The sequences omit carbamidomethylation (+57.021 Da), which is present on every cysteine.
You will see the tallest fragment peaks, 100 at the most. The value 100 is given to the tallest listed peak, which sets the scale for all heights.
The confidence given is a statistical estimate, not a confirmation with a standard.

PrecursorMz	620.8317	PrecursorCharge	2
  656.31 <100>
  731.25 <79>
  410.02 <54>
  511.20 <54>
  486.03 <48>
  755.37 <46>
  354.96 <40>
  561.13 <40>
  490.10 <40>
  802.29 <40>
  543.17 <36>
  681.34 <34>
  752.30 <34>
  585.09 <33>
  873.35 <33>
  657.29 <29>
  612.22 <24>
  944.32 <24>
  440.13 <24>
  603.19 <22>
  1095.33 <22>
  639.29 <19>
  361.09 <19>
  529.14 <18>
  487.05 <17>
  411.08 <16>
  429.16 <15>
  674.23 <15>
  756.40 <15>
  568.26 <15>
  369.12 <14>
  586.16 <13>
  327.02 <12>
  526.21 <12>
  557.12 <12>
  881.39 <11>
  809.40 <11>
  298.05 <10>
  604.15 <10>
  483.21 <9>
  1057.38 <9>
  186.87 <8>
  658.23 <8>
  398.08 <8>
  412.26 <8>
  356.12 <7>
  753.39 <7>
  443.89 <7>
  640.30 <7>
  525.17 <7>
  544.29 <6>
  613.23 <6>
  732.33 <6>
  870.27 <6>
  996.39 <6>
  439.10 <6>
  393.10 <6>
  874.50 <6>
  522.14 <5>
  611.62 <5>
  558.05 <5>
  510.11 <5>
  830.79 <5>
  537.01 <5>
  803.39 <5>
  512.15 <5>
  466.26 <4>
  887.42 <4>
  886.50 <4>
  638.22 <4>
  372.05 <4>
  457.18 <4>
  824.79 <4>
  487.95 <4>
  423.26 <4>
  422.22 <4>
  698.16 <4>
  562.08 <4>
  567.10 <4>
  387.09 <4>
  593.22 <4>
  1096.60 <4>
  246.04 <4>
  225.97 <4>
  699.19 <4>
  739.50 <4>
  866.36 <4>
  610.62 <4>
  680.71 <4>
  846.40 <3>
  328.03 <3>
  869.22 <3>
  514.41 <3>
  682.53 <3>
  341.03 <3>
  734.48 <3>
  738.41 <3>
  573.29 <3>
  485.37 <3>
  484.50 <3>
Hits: {"[-17.0265]-QGWMVLNGPKK": "secure"}
Chemical formula: C57H89N15O14S | Share of listed intensity explained: 35% | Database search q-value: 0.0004 | Order not fixed by the main ion series: Q1-W3, P9-K11
Fragment annotation: a3 (327.02); b3 (354.96); b3 iso1 (356.12); y3 (372.05); y4 (429.16); b4 (486.03); b4 iso1 (487.05); y5-18 (525.17); y5-17 (526.21); y5 (543.17); y5 iso1 (544.29); a5 (557.12); b5-18 (567.10); b5 (585.09); b5 iso1 (586.16); y6-17 (639.29); y6-17 iso1 (640.30); y6 (656.31); y6 iso1 (657.29); b6 (698.16); y7-17 (738.41); y7 (755.37); y7 iso1 (756.40); b8 (869.22)

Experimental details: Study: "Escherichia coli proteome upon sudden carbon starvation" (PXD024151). organism=Escherichia coli. The study compares the proteome of Escherichia coli in exponential growth in LB with cells that were suddenly shifted to carbon-free M9 salts for 4 hours. Each condition has two biological replicates, analysed label-free. Sample conditions: material: cells. The proteins had been digested by trypsin. The instrument was LTQ Orbitrap Elite, and the fragmentation method was CID. Fragment tolerance: 0.5 m/z.